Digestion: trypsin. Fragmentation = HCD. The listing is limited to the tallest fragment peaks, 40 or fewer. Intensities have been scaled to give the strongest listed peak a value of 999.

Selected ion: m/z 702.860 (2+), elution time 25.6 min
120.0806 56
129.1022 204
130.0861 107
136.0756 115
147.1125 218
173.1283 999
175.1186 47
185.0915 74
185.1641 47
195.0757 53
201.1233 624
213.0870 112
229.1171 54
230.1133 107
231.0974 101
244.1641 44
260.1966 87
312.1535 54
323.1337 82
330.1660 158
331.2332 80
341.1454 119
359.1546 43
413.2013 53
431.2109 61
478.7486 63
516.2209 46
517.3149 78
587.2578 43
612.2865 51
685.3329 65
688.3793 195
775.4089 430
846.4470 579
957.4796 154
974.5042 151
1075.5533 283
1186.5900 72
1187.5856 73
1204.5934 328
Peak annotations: 147.1125 [y1+], 260.1966 [y2+], 331.2332 [y3+], 517.3149 [y4+], 688.3793 [y6+], 775.4089 [y7+], 846.4470 [y8+], 974.5042 [y9+], 1075.5533 [y10+], 1204.5934 [y11+], 201.1233 [b2+], 330.1660 [b3+], 431.2109 [b4+], 129.1022 [y1-H2O+], 130.0861 [y1-NH3+], 957.4796 [y9-NH3+], 478.7486 [y9-H2O++], 1186.5900 [y11-H2O+], 312.1535 [b3-H2O+], 413.2013 [b4-H2O+], 173.1283 [a2+], 213.0870 [int ET-H2O], 229.1171 [int VE], 230.1133 [int TQ], 231.0974 [int ET], 341.1454 [int ETQ-H2O], 359.1546 [int ETQ], 1187.5856 [y11-H2O+ iso1]
Top hit: TVETQASGNWAIK 99%
Modifications: none
Chemical formula: C61H97N17O21
Share of listed intensity explained: 88%
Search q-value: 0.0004
Protein's organism: Stylophora pistillata
Precursor neutral mass: 1403.705 Da
Peptide ends: one end was not made by the enzyme